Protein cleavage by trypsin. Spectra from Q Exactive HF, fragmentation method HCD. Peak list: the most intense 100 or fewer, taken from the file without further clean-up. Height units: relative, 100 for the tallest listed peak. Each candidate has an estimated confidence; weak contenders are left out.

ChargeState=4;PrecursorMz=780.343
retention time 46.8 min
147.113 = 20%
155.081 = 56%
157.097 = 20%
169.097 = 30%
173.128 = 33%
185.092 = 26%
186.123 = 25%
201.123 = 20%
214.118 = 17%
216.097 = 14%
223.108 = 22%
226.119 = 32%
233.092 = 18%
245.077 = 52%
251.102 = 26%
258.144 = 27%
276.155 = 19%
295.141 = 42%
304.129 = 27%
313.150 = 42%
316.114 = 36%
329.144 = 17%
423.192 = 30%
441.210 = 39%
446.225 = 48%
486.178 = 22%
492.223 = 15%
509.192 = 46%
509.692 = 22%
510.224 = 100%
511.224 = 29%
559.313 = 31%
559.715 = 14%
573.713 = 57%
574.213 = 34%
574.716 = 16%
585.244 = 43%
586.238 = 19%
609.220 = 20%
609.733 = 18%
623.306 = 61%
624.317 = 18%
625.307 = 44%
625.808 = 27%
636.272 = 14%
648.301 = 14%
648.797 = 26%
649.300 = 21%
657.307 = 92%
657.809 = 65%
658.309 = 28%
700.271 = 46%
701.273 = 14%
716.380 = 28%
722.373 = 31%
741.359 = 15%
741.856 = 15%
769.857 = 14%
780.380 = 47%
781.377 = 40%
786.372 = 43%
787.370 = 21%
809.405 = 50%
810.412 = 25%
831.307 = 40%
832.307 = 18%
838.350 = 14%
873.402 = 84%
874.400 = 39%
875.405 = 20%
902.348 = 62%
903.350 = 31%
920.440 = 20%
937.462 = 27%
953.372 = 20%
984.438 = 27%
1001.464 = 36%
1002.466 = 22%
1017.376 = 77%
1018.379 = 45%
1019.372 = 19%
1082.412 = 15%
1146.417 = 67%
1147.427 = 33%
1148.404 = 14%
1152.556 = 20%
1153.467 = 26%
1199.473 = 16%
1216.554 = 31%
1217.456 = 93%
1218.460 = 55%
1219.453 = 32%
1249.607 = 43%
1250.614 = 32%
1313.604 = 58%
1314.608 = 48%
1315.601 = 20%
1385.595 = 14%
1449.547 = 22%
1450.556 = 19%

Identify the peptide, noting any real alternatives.
NSM[+15.9949]HVDMADEAYSIGPAPSQQSYLSM[+15.9949]EK
Est. probability: 99%
Also possible: nothing close

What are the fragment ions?
147.113: y1, 276.155: y2, 423.192: y3, 510.224: y4, 623.306: y5, 786.372: y6, 873.402: y7, 1001.464: y8, 1216.554: y10, 1313.604: y11, 657.307: y11++, 741.359: y13++, 769.857: y14++, 486.178: b4, 585.244: b5, 700.271: b6, 831.307: b7, 902.348: b8, 1017.376: b9, 509.192: b9++, 1146.417: b10, 573.713: b10++, 1217.456: b11, 258.144: y2-H2O, 446.225: y4-CH4SO, 722.373: y6-CH4SO, 809.405: y7-CH4SO, 937.462: y8-CH4SO, 984.438: y8-NH3, 492.223: y8-H2O++, 1152.556: y10-CH4SO, 1249.607: y11-CH4SO, 625.307: y11-CH4SO++, 648.301: y11-H2O++, 648.797: y11-NH3++, 636.272: b6-CH4SO, 838.350: b8-CH4SO, 953.372: b9-CH4SO, 1449.547: b13-H2O, 155.081: internal GP, 157.097: internal PS-CO, 169.097: internal PA, 173.128: internal SI-CO, 185.092: internal PS, 201.123: internal SI, 216.097: internal SQ, 223.108: internal YS-CO, 226.119: internal GPA, 233.092: internal YS-H2O, 245.077: internal DE, 251.102: internal YS, 295.141: internal PSQ-H2O, 313.150: internal PSQ, 316.114: internal ADE, 441.210: internal PSQQ, 511.224: internal YLSM[+15.9949], 509.692: b9++ M+1, 574.213: b10++ M+1, 574.716: b10++ M+2, 625.808: y11-CH4SO++ M+1, 649.300: y11-NH3++ M+1, 657.809: y11++ M+1, 658.309: y11++ M+2, 701.273: b6 M+1, 741.856: y13++ M+1, 787.370: y6 M+1, 810.412: y7-CH4SO M+1, 832.307: b7 M+1, 874.400: y7 M+1, 875.405: y7 M+2, 903.350: b8 M+1, 1002.466: y8 M+1, 1018.379: b9 M+1, 1147.427: b10 M+1, 1218.460: b11 M+1, 1219.453: b11 M+2, 1250.614: y11-CH4SO M+1, 1314.608: y11 M+1, 1315.601: y11 M+2, 1450.556: b13-H2O M+1

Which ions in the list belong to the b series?
b4, b5, b6, b7, b8, b9, b10 and b11.

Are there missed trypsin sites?
There are none.

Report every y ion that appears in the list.
y1, y2, y3, y4, y5, y6, y7, y8, y10, y11, y13 and y14.

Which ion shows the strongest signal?
m/z: 510.224 | Ion: y4 | Description: the last 4 residues (SMEK), charge 1+